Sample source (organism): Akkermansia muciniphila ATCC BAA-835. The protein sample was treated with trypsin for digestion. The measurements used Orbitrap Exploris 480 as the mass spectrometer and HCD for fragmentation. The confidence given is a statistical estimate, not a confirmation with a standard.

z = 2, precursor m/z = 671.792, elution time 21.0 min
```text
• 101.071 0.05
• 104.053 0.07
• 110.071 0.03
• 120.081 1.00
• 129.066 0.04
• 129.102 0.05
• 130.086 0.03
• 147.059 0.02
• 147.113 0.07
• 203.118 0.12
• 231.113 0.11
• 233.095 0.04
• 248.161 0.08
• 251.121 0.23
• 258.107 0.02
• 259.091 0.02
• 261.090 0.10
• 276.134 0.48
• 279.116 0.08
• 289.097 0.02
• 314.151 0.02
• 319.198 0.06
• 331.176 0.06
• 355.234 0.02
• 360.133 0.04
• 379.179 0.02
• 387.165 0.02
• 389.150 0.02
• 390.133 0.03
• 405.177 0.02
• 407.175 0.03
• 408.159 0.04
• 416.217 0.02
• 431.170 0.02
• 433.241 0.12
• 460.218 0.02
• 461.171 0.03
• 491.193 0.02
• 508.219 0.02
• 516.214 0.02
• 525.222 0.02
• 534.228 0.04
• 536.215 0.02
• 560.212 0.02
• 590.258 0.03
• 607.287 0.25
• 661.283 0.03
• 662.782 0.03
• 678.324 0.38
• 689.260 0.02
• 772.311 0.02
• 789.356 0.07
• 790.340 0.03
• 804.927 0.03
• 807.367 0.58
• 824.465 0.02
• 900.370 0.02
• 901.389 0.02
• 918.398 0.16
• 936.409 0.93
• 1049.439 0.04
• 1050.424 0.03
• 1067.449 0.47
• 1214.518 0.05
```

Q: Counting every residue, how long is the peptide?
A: 12 residues in total.

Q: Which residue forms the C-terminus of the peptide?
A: K, that is, lysine.

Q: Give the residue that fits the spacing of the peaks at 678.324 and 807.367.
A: Measured gap 129.043 versus residue mass 129.043: a match to glutamate (E).

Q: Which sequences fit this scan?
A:
1. GAFMEEAC(+71.04)NATK | good

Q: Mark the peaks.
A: 120.081 -> F immonium, 936.409 -> y8, 807.367 -> y7, 276.134 -> b3, 1067.449 -> y9, 678.324 -> y6, 607.287 -> y5, 251.121 -> internal FM-CO, 918.398 -> y8-H2O, 433.241 -> y4, 261.090 -> internal ME, 279.116 -> internal FM, 248.161 -> y2, 104.053 -> M immonium, 789.356 -> y7-H2O, 147.113 -> y1, 319.198 -> y3, 1214.518 -> y10, 129.102 -> y1-H2O, 101.071 -> a2, 534.228 -> y9 2+, 129.066 -> b2, 408.159 -> internal FME, 360.133 -> internal AC(+71.04)N, 233.095 -> internal ME-CO, 1049.439 -> y9-H2O, 790.340 -> y7-NH3, 1050.424 -> y9-NH3, 390.133 -> internal MEE, 407.175 -> b4, 461.171 -> internal MEEA, 590.258 -> y5-NH3, 130.086 -> y1-NH3, 662.782 -> prec-H2O 2+, 431.170 -> internal AC(+71.04)NA, 508.219 -> a5, 536.215 -> b5, 416.217 -> y4-NH3, 525.222 -> y9-H2O 2+, 379.179 -> a4, 289.097 -> internal C(+71.04)N, 259.091 -> internal EE

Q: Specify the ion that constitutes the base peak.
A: The signal at m/z 120.081 is annotated F immonium: the immonium ion of phenylalanine.